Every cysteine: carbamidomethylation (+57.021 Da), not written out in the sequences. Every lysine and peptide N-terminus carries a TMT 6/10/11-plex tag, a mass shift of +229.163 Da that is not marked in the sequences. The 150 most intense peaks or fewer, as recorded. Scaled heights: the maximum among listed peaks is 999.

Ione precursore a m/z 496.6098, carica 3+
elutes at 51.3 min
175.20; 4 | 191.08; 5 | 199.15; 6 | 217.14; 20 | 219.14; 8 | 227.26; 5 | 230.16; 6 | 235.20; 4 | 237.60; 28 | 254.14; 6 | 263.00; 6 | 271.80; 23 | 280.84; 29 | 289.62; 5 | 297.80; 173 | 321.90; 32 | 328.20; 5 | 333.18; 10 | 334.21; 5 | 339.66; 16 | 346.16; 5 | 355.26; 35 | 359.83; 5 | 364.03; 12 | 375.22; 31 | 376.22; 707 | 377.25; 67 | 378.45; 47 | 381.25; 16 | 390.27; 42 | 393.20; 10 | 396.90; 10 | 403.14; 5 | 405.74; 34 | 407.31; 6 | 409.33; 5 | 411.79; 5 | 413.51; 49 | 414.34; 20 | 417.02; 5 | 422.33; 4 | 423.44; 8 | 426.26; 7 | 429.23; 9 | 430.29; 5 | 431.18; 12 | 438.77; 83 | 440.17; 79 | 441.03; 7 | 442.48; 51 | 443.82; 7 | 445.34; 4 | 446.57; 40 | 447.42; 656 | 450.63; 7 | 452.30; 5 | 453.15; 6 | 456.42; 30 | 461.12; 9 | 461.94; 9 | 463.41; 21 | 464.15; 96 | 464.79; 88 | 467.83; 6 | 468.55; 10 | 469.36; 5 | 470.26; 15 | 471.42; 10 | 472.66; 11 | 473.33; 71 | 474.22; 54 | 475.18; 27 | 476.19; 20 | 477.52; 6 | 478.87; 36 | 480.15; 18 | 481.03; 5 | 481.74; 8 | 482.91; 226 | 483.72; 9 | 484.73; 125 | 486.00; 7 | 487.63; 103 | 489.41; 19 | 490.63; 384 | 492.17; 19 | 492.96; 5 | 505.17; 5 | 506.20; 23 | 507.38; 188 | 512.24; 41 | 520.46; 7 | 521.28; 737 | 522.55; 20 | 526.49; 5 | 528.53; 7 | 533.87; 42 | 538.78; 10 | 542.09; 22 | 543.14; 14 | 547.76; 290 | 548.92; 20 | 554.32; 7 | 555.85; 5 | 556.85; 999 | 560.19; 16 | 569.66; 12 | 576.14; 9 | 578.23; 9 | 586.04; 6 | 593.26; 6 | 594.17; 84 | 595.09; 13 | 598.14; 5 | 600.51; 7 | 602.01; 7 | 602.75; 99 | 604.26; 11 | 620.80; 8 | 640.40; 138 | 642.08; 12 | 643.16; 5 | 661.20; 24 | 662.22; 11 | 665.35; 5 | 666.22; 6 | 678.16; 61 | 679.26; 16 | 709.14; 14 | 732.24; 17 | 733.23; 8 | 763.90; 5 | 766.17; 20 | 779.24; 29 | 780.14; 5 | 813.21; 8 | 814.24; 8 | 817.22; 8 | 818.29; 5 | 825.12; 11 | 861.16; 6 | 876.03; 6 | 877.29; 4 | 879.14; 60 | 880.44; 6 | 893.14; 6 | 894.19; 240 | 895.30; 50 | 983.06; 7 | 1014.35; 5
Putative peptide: YVGETDFAK (near certain, 99%)
Modified residues: only the fixed ones | Calculated mass: 1486.8073 Da | Precursor mass error: +0.2 ppm | Intensity explained: 65% | Cleavages seen: 4 of 8 | Observed mass: 1486.808 Da | Residues whose order the peaks leave open: Y1-E4, F7-A8
What each peak is: y3 2+ 297.80, y4 2+ 355.26, y1 376.22, y1 isotope 377.25, b5 2+ 390.27, y5 2+ 405.74, b6-H2O 2+ 438.77, b6 2+ or y2 447.42, a2 464.15, precursor-H2O 3+ 490.63, b7-H2O 2+ 512.24, b7 2+ or a3 521.28, b8-H2O 2+ 547.76, b8 2+ 556.85, y3 594.17, y3 isotope 595.09, b4 678.16, b4 isotope 679.26, b5 779.24, b5 isotope 780.14, b6 894.19, b6 isotope 895.30

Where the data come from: The sample analysed here came from Mus musculus. The enzyme used for digestion was trypsin. Tandem mass spectra were obtained by CID. Expect fragment mass errors of up to 0.5 m/z.